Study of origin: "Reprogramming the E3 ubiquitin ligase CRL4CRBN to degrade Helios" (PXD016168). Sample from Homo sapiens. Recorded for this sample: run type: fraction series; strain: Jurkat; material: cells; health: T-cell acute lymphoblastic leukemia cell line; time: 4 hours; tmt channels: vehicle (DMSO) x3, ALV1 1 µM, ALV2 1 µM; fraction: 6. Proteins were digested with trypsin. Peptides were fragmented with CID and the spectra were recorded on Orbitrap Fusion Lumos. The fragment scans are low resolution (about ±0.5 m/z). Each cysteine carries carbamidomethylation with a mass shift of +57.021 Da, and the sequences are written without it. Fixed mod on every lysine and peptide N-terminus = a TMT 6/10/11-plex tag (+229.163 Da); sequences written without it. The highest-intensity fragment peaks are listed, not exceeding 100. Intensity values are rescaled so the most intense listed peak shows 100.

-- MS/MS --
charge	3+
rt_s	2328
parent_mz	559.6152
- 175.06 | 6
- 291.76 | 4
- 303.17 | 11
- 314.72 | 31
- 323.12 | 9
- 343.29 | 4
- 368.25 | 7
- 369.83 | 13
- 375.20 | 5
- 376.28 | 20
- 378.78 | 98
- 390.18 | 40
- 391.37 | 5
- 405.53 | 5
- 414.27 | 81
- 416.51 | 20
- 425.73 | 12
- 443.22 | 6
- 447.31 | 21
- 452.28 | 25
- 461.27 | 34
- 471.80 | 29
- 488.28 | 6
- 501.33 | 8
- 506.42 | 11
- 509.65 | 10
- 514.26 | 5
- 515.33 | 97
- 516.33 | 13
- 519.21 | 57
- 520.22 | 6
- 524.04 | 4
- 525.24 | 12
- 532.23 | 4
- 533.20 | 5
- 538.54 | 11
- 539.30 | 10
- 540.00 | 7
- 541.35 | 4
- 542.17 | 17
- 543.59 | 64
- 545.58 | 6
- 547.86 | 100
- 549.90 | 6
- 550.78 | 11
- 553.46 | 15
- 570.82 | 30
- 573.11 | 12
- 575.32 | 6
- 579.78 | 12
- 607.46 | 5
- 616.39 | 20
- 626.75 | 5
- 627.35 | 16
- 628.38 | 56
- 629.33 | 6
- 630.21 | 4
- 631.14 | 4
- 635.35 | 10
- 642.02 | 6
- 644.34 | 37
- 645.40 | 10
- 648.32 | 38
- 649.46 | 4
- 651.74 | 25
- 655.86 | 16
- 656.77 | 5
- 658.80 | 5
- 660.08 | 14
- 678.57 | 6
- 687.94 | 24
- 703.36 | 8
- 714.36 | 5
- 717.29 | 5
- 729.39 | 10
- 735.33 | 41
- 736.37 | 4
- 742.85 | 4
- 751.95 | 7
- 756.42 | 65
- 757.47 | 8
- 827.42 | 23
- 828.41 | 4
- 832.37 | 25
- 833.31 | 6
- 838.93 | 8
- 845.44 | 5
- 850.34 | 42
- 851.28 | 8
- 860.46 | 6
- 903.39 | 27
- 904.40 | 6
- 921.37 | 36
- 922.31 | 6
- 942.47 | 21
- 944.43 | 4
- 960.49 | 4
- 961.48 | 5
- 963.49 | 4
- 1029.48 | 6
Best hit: LGDLQADSEESQR
Posterior probability: 99%
Modifications: only the fixed ones
Backbone bonds with an ion: 10 of 12
Organism: Homo sapiens
Neutral mass: 1675.824 Da
Order taken from the database: G2-L4
Identified fragments:
175.06,y1
303.17,y2
343.29,b1
368.25,y6++
390.18,y3
391.37,y3 isotope
414.27,b6++
425.73,y7++
452.28,y8-H2O++
461.27,y8++
471.80,b7++
506.42,b8-H2O++
515.33,b3 or b8++
519.21,y4
520.22,y4 isotope
525.24,y9++
570.82,b9-H2O++
579.78,b9++
628.38,b4
629.33,b4 isotope
635.35,b10-H2O++
644.34,b10++
648.32,y5
649.46,y5 isotope
687.94,b11++
735.33,y6
736.37,y6 isotope
751.95,b12++
756.42,b5
757.47,b5 isotope
827.42,b6
828.41,b6 isotope
832.37,y7-H2O
850.34,y7
851.28,y7 isotope
903.39,y8-H2O
904.40,y8-H2O isotope
921.37,y8
922.31,y8 isotope
942.47,b7
1029.48,b8